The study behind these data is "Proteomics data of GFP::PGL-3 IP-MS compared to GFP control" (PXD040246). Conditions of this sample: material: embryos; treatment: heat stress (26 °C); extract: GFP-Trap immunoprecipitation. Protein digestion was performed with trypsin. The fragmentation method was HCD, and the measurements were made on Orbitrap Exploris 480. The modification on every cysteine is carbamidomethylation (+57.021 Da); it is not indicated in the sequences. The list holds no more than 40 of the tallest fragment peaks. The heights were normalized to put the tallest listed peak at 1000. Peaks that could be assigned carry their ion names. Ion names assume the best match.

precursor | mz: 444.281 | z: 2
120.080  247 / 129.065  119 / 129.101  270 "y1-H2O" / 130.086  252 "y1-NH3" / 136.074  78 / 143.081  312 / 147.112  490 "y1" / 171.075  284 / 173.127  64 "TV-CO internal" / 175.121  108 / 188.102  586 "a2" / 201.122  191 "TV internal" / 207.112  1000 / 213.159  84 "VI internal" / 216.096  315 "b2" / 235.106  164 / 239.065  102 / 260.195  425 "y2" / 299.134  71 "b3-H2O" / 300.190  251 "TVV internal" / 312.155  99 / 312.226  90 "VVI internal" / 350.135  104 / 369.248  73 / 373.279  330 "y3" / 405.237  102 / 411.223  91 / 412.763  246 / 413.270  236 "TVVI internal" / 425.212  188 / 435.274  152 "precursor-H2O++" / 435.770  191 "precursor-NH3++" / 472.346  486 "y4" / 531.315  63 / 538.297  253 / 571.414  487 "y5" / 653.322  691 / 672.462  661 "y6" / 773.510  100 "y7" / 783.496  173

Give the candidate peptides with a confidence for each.
NTTVVILK [near certain]